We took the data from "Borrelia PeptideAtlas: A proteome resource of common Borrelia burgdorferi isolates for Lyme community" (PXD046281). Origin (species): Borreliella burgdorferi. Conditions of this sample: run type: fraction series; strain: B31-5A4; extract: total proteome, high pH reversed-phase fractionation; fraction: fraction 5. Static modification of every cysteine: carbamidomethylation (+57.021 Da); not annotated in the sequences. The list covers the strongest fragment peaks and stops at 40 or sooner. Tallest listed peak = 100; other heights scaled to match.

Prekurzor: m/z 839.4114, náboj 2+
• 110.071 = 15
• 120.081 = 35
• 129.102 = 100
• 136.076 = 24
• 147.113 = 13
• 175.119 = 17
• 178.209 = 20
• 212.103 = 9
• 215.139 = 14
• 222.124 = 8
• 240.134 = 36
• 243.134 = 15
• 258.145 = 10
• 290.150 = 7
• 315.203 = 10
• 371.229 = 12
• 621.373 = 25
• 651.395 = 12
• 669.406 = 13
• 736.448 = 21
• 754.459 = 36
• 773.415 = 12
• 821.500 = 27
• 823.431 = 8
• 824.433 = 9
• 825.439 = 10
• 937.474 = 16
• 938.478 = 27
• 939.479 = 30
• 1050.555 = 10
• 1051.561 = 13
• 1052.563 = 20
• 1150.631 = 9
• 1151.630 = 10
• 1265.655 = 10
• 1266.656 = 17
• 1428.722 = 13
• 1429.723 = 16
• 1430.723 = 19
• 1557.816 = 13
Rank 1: none found
Precursor neutral mass: 1676.808 Da